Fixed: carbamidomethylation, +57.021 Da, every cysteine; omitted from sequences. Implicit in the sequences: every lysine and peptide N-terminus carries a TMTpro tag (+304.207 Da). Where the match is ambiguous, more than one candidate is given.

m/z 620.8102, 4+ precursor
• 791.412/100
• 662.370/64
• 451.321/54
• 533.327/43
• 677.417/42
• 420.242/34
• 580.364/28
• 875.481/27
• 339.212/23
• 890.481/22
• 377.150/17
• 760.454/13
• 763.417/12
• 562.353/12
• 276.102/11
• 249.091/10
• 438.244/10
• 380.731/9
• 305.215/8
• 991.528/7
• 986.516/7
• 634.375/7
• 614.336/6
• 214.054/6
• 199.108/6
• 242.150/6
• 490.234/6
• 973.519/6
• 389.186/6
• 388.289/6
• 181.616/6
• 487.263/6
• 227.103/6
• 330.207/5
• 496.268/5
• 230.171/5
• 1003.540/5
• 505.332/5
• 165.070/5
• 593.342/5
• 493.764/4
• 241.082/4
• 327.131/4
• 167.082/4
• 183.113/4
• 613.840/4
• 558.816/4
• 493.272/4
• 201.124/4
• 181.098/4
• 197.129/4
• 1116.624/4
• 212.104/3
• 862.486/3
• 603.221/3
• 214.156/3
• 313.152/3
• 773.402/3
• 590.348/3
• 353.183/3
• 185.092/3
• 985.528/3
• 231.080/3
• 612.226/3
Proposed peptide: DLEEVTM(ox)QLQDT(ph)PEK (99%)
Modifications: oxidation on M7 and phosphorylation on T12
Elemental formula: C90[13C]14H173N20[15N]4O40PS
Calculated monoisotopic mass: 2479.2050 Da
Matched intensity: 85%
Bond coverage: 9 of 14
Protein's organism: Mus musculus
Precursor neutral mass: 2479.212 Da
Residues whose order the peaks leave open: M7-T12
Explained peaks:
| m/z | ion |
|---|---|
| 183.113 | VT-H2O internal |
| 199.108 | PE-CO internal |
| 201.124 | VT internal |
| 214.156 | QL-CO internal |
| 227.103 | PE internal |
| 231.080 | TM(ox)-H2O internal |
| 242.150 | QL internal |
| 249.091 | TM(ox) internal |
| 276.102 | M(ox)Q internal |
| 305.215 | cleaved tag |
| 330.207 | y3-H2O(2+) |
| 339.212 | y3(2+) |
| 377.150 | TM(ox)Q internal |
| 380.731 | y4-H3PO4(2+) |
| 389.186 | M(ox)QL internal |
| 420.242 | b1 |
| 438.244 | y5-H3PO4(2+) |
| 451.321 | y1 |
| 490.234 | TM(ox)QL internal |
| 505.332 | a2 |
| 533.327 | b2 |
| 558.816 | y7-H3PO4(2+) |
| 562.353 | y2-H2O |
| 580.364 | y2 |
| 634.375 | a3 |
| 662.370 | b3 |
| 677.417 | y3 |
| 760.454 | y4-H3PO4 |
| 763.417 | a4 |
| 773.402 | b4-H2O |
| 791.412 | b4 |
| 862.486 | a5 |
| 875.481 | y5-H3PO4 |
| 890.481 | b5 |
| 973.519 | b6-H2O |
| 991.528 | b6 |
| 1003.540 | y6-H3PO4 |
| 1116.624 | y7-H3PO4 |

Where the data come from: Species: Mus musculus. Conditions of this sample: strain: C57BL/6J; material: substantia nigra; extract: phosphopeptide enrichment (Fe-NTA); method: TMTpro multiplex, Orbitrap LC-MS/MS; mixed conditions: alpha-synuclein monomer or preformed fibril injection, normoxia (21% oxygen) or hypoxia (11% oxygen). Digested with trypsin. The peptide ions were fragmented by HCD.